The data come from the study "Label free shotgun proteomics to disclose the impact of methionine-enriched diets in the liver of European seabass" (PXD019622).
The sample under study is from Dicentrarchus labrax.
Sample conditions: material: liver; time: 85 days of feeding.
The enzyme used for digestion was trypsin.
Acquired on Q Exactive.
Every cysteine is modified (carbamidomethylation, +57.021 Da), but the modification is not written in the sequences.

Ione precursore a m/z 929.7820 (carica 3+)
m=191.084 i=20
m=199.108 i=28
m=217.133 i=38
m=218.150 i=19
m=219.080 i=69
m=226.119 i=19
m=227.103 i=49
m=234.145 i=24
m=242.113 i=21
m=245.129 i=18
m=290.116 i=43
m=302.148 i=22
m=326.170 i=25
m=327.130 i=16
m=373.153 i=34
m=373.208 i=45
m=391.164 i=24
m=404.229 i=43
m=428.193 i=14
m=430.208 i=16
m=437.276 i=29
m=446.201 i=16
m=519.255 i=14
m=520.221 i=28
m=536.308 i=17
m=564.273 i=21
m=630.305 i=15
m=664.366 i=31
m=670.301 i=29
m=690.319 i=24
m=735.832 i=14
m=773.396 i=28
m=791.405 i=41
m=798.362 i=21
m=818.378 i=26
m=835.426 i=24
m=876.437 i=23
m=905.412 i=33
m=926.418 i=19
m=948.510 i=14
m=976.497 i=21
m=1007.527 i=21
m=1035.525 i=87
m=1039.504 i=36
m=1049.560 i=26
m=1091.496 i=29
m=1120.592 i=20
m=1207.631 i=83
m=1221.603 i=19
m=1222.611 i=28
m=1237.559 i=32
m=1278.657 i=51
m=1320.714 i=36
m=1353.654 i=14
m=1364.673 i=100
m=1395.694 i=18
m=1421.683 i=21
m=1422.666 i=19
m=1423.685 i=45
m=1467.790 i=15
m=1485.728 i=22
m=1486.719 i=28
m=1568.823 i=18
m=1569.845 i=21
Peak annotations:
* 234.145 = y2 +SK
* 670.301 = y6
* 798.362 = y7 +Q
* 926.418 = y8 +Q
* 1039.504 = y9 +I
* 1364.673 = y12 +PEV
* 791.405 = b7
* 1035.525 = b9 +PF
* 1221.603 = b10 +W
* 1423.685 = b12 +MA
* 773.396 = b7-H2O
* 1007.527 = a9
* 1395.694 = a12
* 326.170 = PEV internal
Match: RETFVGTPFWMAPEVIQQSAYDSK
Estimated probability: 0.90
Modifications: none | Formula: C127H187N31O38S | Mass error: -4.7 ppm | Matched intensity: 28% | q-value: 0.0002 | Protein match: non-specific serine/threonine protein kinase (stk26, A0A8C4EM00) | Species: Dicentrarchus labrax | Neutral mass: 2786.324 Da | Order not fixed by the main ion series: R1-T7, P8-F9, M11-A12, P13-V15, S19-D22, S23-K24